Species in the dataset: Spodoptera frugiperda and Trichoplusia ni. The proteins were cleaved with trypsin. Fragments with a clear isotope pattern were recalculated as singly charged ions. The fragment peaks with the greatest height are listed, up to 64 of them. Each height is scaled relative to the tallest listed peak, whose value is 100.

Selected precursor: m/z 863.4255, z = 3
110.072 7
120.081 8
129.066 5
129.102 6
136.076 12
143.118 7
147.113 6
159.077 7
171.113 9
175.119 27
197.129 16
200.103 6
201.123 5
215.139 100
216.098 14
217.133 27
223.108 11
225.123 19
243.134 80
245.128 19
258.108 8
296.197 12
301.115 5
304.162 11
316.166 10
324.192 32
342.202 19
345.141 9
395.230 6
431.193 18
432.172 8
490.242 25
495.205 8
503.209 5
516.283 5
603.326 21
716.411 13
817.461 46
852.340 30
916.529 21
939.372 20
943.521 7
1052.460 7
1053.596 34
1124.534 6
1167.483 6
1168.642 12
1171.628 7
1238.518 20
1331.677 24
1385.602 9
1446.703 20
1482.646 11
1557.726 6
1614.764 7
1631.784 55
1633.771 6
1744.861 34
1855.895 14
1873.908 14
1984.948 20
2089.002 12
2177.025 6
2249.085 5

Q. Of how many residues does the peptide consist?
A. Number of residues: 22.

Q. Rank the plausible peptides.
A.
1. ELVASSQELGQDYDHVTLLWER | 99%

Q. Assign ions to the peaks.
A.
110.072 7 immonium H
120.081 8 ?
129.066 5 ?
129.102 6 ?
136.076 12 immonium Y
143.118 7 internal VA-28
147.113 6 ?
159.077 7 internal AS
171.113 9 internal VA
175.119 27 y1
197.129 16 ?
200.103 6 ?
201.123 5 internal VT
215.139 100 a2
216.098 14 internal SQ
217.133 27 ?
223.108 11 ?
225.123 19 b2-18
243.134 80 b2
245.128 19 ?
258.108 8 internal QE
296.197 12 ?
301.115 5 internal GQD
304.162 11 y2
316.166 10 ?
324.192 32 b3-18
342.202 19 b3
345.141 9 internal SQE
395.230 6 b4-18
431.193 18 ?
432.172 8 internal SSQE
490.242 25 y3
495.205 8 ?
503.209 5 ?
516.283 5 ?
603.326 21 y4
716.411 13 y5
817.461 46 y6
852.340 30 ?
916.529 21 y7
939.372 20 ?
943.521 7 ?
1052.460 7 ?
1053.596 34 ?
1124.534 6 ?
1167.483 6 ?
1168.642 12 ?
1171.628 7 ?
1238.518 20 ?
1331.677 24 y10
1385.602 9 ?
1446.703 20 y11
1482.646 11 ?
1557.726 6 y12-17
1614.764 7 y13-17
1631.784 55 y13
1633.771 6 ?
1744.861 34 y14
1855.895 14 y15-18
1873.908 14 y15
1984.948 20 y16-17
2089.002 12 y17
2177.025 6 ?
2249.085 5 ?